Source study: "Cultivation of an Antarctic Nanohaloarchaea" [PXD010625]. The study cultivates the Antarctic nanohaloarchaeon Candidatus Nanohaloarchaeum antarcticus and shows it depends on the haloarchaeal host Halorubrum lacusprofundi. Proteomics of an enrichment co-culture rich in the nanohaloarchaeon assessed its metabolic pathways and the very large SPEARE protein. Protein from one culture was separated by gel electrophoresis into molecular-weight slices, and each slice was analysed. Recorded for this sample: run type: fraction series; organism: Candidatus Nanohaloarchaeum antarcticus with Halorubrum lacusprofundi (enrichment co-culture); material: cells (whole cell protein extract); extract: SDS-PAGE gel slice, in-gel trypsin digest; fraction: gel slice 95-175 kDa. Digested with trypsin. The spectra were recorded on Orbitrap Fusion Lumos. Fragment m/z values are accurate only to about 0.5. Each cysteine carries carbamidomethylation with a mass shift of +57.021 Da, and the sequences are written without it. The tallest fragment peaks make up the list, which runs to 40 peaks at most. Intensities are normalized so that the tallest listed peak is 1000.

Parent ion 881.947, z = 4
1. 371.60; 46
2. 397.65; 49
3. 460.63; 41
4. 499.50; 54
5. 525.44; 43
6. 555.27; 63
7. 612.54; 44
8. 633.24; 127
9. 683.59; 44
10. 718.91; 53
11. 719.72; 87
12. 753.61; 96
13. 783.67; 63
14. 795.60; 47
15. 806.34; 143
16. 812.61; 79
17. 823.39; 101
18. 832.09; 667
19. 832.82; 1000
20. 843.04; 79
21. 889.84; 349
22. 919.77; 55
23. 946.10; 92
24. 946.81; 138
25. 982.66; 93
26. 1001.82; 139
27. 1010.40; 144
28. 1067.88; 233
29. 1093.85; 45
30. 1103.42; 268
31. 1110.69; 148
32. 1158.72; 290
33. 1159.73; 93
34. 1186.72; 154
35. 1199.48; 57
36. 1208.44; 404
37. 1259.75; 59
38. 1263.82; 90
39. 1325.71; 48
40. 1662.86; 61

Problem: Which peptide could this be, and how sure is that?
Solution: ALGEIGAAEAVQPLADQLDPEGDTEDLVRPHAAR
How sure: 99%

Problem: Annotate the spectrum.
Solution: 832.09: y15^2; 1208.44: y22^2; 889.84: y16^2; 1103.42: y20^2; 1067.88: y19^2; 1110.69: b12; 1010.40: y18^2; 633.24: y11^2; 982.66: b11; 946.10: y17^2; 812.61: b9; 783.67: y14^2; 1662.86: y15; 919.77: y8; 718.91: y13^2; 683.59: b8; 612.54: b7; 460.63: y8^2

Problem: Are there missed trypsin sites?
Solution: There are none.

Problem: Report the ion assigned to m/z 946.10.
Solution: For m/z 946.10, the assignment is y17^2: the last 17 residues (LDPEGDTEDLVRPHAAR), charge 2+.

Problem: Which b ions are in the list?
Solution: b7, b8, b9, b11 and b12.

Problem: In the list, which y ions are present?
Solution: y8, y11, y13, y14, y15, y16, y17, y18, y19, y20 and y22.